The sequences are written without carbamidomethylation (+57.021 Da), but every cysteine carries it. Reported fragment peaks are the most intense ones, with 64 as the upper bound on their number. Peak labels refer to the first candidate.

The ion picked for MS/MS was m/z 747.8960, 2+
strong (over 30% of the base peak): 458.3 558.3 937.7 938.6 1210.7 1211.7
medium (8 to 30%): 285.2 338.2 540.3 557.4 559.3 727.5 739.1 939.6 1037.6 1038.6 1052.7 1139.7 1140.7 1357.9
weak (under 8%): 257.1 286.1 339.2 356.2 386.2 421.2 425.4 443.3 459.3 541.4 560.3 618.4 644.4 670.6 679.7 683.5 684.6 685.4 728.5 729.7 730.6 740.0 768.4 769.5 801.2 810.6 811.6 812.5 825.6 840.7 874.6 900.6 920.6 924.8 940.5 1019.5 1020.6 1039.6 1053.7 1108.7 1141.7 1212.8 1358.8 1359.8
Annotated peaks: {"257.1": "a2", "285.2": "b2", "338.2": "b3-18", "356.2": "b3", "425.4": "b4-18", "443.3": "b4", "458.3": "y3", "459.3": "y3 M+1", "540.3": "b5-18", "541.4": "b5-18 M+1", "557.4": "y4", "558.3": "b5", "559.3": "b5 M+1", "679.7": "y12^2", "727.5": "y6", "728.5": "y6 M+1", "739.1": "precursor-18^2", "768.4": "b7", "769.5": "b7 M+1", "825.6": "b8", "937.7": "y8", "1037.6": "b10", "1038.6": "b10 M+1", "1052.7": "y9", "1053.7": "y9 M+1", "1139.7": "y10", "1140.7": "y10 M+1", "1210.7": "y11", "1211.7": "y11 M+1", "1357.9": "y12", "1358.8": "y12 M+1"}
Match: HFASDPIGLVPWR [0.99]
Modifications: none
Molecular formula: C71H103N19O17
Calculated mass: 1493.7779 Da
Precursor error: -0.3 ppm
Explained intensity: 77%
Bond coverage: 9 of 12
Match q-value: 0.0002
Measured neutral mass: 1493.777 Da

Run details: The sample was sourced from Mycobacterium tuberculosis variant bovis BCG. Proteins were subjected to digestion with trypsin. Instrument = LTQ Orbitrap Velos Pro. Fragments were measured at unit resolution, so match them within 0.5 m/z.